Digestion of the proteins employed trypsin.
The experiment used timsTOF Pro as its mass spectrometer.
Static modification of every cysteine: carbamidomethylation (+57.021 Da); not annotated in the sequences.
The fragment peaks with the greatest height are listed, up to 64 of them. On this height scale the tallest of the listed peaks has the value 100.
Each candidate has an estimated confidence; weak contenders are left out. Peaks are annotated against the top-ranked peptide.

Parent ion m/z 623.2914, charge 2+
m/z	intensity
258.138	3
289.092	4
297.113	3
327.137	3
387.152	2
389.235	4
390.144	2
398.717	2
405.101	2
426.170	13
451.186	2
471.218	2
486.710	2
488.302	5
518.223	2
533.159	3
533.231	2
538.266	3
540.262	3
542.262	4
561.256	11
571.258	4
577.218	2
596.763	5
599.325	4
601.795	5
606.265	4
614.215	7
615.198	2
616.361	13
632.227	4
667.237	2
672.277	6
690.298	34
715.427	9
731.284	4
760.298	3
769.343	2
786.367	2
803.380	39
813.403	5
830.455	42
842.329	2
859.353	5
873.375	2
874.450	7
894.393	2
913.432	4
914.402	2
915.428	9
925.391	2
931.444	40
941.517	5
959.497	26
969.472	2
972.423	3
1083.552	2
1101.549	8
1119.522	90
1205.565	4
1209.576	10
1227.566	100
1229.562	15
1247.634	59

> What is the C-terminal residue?
Arginine, written R.

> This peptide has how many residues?
It contains 9 residues.

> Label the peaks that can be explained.
561.256 y4
690.298 y5 +E
803.380 y6 +L
931.444 y7 +Q
786.367 y6-NH3
913.432 y7-H2O
426.170 b3-NH3
925.391 b7-H2O
387.152 internal-EEQ

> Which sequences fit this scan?
* QWQLEEEQR [99%]

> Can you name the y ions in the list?
y4, y5, y6 and y7.

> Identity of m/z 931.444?
m/z: 931.444 | Ion: y7 | Description: the last 7 residues (QLEEEQR), charge 1+

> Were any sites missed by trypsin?
There are none.

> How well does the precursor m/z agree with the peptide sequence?
The expected m/z is 623.2966, making the error -8.3 ppm.